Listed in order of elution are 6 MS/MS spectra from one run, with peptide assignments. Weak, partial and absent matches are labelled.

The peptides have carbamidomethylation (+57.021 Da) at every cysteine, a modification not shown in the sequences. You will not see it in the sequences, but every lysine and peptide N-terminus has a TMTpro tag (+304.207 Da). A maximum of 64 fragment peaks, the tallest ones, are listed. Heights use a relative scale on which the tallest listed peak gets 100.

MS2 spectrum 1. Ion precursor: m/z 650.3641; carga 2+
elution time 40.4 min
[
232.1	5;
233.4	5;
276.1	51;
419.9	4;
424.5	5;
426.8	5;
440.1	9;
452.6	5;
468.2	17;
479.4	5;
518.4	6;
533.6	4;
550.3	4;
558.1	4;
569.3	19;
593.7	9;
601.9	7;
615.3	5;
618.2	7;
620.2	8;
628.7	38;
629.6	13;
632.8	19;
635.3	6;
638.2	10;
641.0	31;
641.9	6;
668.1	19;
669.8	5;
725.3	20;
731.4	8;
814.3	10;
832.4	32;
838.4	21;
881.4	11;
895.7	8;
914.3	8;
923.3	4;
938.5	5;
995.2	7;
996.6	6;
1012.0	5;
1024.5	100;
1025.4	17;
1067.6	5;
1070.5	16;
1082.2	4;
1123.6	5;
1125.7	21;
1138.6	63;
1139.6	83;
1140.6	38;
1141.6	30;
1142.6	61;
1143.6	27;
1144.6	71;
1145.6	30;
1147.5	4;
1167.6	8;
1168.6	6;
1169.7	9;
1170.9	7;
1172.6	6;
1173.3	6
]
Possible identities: {"YTVGLGQ[+0.9840]TR": 0.99}
Mods: deamidation on Q7
Bonds covered: 5 of 8
From protein: Hydroxymethylglutaryl-CoA synthase, mitochondrial (Hmgcs2, P54869)
Residues: 84-92
Order taken from the database: V3-G4, G6-Q7, T8-R9
Marked peaks:
276.1 → y2
440.1 → a1
468.2 → b1
558.1 → y5-NH3
569.3 → b2
615.3 → y6-NH3
641.0 → precursor-H2O(2+)
725.3 → b4
731.4 → y7
832.4 → y8
838.4 → b5
996.6 → a7
1024.5 → b7
1025.4 → b7+i

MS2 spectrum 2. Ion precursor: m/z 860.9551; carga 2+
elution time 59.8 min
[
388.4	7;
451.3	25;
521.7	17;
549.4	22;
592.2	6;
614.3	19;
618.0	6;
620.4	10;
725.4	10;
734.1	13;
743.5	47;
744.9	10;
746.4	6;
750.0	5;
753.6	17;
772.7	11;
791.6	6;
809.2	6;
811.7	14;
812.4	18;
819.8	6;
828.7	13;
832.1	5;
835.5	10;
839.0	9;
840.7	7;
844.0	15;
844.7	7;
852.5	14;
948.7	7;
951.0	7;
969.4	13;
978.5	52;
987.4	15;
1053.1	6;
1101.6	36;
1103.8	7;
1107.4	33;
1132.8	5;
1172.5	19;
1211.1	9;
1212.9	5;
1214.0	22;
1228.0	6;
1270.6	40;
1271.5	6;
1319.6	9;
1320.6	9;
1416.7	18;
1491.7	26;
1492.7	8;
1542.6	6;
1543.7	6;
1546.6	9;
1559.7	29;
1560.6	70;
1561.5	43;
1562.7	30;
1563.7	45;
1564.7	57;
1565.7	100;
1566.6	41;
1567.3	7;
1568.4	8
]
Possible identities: {"PFANEDEYK": 0.99}
Mods: only the fixed ones
Bonds covered: 7 of 8
From protein: Peroxisomal carnitine O-octanoyltransferase (Crot, Q9DC50)
Residues: 41-49
Order taken from the database: E5-D6
Marked peaks:
451.3 → y1
549.4 → b2
592.2 → a3
614.3 → y2
620.4 → b3
725.4 → y3-H2O
743.5 → y3
969.4 → y5-H2O
978.5 → b6
987.4 → y5
1101.6 → y6
1107.4 → b7
1172.5 → y7
1270.6 → b8
1271.5 → b8+i
1319.6 → y8
1320.6 → y8+i

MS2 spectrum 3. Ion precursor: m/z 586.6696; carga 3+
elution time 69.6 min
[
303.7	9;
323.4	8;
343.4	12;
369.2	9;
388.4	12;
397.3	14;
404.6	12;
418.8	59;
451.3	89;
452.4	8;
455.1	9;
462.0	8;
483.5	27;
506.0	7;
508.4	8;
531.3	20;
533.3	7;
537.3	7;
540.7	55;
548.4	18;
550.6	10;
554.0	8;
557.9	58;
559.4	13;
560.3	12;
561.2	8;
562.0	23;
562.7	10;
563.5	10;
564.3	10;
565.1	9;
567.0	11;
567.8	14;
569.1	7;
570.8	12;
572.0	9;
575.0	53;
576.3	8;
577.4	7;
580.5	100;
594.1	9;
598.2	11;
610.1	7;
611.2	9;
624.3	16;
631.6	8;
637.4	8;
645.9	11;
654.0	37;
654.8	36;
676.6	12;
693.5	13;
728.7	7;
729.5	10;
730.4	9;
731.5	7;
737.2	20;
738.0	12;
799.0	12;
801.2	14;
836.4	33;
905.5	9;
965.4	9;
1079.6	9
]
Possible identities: {"ATM[+15.9949]LVENVEK": 0.99}
Mods: oxidation on M3
Bonds covered: 6 of 9
From protein: Long-chain-fatty-acid--CoA ligase 5 (Acsl5, Q8JZR0)
Residues: 191-200
Order taken from the database: A1-M3, V8-E9
Marked peaks:
397.3 → y4(2+)
418.8 → b5(2+)
451.3 → y1
452.4 → y1+i
462.0 → y5(2+)
483.5 → b6(2+)
540.7 → b7(2+)
567.8 → y7(2+)
624.3 → b3
654.0 → b9(2+)
737.2 → b4
836.4 → b5
965.4 → b6
1079.6 → b7

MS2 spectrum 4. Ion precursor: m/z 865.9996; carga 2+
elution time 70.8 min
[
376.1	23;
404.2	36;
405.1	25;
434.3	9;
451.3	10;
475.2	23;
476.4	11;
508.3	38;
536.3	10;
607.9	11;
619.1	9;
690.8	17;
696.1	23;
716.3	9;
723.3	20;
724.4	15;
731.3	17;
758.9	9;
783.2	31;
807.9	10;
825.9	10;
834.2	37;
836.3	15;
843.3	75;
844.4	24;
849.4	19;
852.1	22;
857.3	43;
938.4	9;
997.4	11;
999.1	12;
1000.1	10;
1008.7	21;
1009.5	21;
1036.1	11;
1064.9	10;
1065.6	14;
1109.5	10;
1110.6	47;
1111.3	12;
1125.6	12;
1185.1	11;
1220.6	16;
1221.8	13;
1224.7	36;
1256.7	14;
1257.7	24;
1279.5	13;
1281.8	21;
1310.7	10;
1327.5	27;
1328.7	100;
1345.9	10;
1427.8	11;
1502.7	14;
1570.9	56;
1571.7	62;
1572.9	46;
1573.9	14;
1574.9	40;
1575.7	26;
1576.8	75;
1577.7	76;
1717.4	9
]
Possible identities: {"VAFTGS[+27.9949]TQVGK": 0.65, "VAFTGST[+27.9949]QVGK": 0.25}
From protein: Aldehyde dehydrogenase 1A1 (Aldh1a1, P24549)
Residues: 242-252
Marked peaks under the best match:
376.1 → a1
404.2 → b1
451.3 → y1
475.2 → b2
508.3 → y2
723.3 → b4
836.3 → y5
857.3 → precursor-H2O(2+)
1109.5 → y8
1256.7 → y9
1327.5 → y10

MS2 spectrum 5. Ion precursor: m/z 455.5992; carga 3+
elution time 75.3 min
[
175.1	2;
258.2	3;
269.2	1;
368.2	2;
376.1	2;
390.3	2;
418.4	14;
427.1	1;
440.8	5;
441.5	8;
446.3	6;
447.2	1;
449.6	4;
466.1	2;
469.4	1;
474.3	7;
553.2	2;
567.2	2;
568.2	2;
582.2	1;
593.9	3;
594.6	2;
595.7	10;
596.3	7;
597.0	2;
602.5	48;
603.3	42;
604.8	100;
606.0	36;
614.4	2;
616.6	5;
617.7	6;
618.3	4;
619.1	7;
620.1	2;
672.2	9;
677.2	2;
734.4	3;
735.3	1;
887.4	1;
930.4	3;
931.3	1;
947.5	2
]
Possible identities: {"IPVGPETLGR with a sodium ion in place of a proton (+21.982 Da) (unlocalised)": 0.40}
Marked peaks:
418.4 → b1
446.3 → y4
447.2 → y4+i
449.6 → precursor-H2O(3+)
474.3 → y9(2+)
595.7 → b9(2+)
734.4 → y7-NH3
735.3 → y7-NH3+i
947.5 → y9

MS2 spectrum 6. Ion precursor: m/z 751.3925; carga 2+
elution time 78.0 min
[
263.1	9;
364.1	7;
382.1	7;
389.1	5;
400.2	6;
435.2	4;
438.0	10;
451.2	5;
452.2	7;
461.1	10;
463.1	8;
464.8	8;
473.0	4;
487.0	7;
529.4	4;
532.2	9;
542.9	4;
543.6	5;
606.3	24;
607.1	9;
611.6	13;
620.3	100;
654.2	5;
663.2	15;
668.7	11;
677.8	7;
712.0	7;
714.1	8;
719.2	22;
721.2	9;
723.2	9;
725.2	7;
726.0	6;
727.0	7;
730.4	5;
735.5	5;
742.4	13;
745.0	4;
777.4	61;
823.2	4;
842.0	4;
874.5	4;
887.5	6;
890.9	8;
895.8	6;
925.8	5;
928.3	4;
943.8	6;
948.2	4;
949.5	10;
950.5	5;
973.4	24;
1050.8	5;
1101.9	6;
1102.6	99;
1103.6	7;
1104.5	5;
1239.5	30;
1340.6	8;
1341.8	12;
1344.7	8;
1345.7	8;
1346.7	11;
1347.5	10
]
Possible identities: {"GVAMNPVEHPF": 0.99}
Mods: only the fixed ones
Bonds covered: 8 of 10
From protein: Large ribosomal subunit protein uL2 (Rpl8, P62918)
Residues: 201-211
Order taken from the database: G1-V2, P10-F11
Marked peaks:
263.1 → y2
382.1 → y3-H2O
400.2 → y3
461.1 → b2
532.2 → b3
620.3 → b9(2+)
663.2 → b4
725.2 → y6
742.4 → precursor-H2O(2+)
777.4 → b5
874.5 → b6
973.4 → b7
1102.6 → b8
1103.6 → b8+i
1239.5 → b9

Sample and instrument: The sample analysed here came from Mus musculus. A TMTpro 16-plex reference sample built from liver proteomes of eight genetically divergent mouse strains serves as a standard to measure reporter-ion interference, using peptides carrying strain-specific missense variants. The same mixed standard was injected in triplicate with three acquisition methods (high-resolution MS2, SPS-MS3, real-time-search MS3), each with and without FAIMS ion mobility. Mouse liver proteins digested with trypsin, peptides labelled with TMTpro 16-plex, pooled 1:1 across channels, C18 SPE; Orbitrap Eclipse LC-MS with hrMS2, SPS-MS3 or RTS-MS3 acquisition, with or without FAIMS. Experimental condition: material: liver; mixed channels: liver from 8 mouse strains (129S1/SvImJ, A/J, C57BL/6J, CAST/EiJ, NOD/ShiLtJ, NZO/HlLtJ, PWK/PhJ, WSB/EiJ). Protease: trypsin. Data were collected with CID fragmentation on Orbitrap Eclipse. Fragment m/z values are accurate only to about 0.5.